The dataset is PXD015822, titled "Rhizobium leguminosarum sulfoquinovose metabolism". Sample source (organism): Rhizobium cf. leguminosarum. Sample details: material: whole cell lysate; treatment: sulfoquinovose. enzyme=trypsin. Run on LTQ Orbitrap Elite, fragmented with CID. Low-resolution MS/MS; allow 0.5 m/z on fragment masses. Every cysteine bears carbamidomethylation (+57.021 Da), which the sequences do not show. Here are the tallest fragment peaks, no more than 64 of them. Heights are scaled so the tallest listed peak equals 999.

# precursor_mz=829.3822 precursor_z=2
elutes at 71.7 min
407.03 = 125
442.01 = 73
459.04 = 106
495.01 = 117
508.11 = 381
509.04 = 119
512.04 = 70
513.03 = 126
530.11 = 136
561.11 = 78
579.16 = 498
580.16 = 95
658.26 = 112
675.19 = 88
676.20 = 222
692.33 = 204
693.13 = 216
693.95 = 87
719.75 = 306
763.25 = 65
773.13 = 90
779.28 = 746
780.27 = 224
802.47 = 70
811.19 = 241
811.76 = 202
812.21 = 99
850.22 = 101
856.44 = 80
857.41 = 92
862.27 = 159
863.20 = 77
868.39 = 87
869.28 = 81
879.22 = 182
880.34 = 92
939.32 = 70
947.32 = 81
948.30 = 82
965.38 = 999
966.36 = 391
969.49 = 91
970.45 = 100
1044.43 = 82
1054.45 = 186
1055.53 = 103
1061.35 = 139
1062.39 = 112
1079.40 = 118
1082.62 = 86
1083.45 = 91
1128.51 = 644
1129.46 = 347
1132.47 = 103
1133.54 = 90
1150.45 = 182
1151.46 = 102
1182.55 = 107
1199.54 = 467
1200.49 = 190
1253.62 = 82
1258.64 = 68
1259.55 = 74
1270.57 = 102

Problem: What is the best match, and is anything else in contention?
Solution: ASDNAAYWSIATTMR
P(correct): 0.99

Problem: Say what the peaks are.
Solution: y3 at 407.03, y4 at 508.11, y5 at 579.16, y6 at 692.33, y7 at 779.28, y8 at 965.38, y9 at 1128.51, y10 at 1199.54, y11 at 1270.57, b5 at 459.04, b6 at 530.11, b7 at 693.13, b8 at 879.22, b10 at 1079.40, b11 at 1150.45, y5-H2O at 561.11, y8-H2O at 947.32, b5-NH3 at 442.01, b6-H2O at 512.04, b6-NH3 at 513.03, b7-NH3 at 676.20, b8-NH3 at 862.27, b9-H2O at 948.30, b10-H2O at 1061.35, b11-H2O at 1132.47, b7-H2O or y6-NH3 at 675.19, y4 isotope at 509.04, y5 isotope at 580.16, b7 isotope at 693.95, y7 isotope at 780.27, b8-NH3 isotope at 863.20, b8 isotope at 880.34, y9 isotope at 1129.46, b11-H2O isotope at 1133.54, b11 isotope at 1151.46, y10 isotope at 1200.49

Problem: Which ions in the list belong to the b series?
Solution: b5, b6, b7, b8, b10 and b11.

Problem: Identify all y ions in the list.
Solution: y3, y4, y5, y6, y7, y8, y9, y10 and y11.

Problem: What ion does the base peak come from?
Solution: m/z 965.38 is due to y8, that is, the last 8 residues (WSIATTMR), charge 1+.

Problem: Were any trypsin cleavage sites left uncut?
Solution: The peptide contains none.